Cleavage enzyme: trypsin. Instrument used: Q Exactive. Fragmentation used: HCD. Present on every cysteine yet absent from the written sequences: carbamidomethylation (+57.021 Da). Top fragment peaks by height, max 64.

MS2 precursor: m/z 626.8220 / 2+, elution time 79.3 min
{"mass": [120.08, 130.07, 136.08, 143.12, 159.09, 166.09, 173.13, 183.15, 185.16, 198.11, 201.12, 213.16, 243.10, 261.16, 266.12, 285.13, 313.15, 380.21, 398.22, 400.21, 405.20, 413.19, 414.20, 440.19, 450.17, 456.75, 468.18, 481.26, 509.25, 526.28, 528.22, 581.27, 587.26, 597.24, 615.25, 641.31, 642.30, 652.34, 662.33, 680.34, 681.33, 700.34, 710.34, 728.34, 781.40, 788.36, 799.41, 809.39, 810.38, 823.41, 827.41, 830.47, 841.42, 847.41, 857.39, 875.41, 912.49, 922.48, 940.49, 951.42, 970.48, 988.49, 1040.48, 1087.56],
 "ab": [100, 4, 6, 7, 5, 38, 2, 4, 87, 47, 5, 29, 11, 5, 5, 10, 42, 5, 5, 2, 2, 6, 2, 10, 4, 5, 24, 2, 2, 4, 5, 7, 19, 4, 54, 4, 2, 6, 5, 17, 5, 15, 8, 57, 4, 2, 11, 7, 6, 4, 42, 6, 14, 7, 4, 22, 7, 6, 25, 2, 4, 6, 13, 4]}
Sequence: VLSDQHFIFF - highly likely
PTMs: none | Molecular formula: C62H85N13O15 | Calculated mass: 1251.6288 Da | Mass error: +0.5 ppm | Intensity explained: 59% | Observed mass: 1251.629 Da
Fragment assignments: F immonium 120.08, y1 166.09, int(LS-CO) 173.13, a2 185.16, int(LS) 201.12, b2 213.16, int(FI) 261.16, int(QH) 266.12, int(HF) 285.13, y2 313.15, int(HFI) 398.22, b7-H2O++ 405.20, int(QHF) 413.19, b7++ 414.20, int(SDQH) 468.18, int(QHFI) 526.28, int(DQHF) 528.22, a6 652.34, b6-H2O 662.33, b6 680.34, a7 799.41, b7-H2O 809.39, b7-NH3 810.38, b7 827.41, a8 912.49, b8-H2O 922.48, b8 940.49, y8 1040.48, b9 1087.56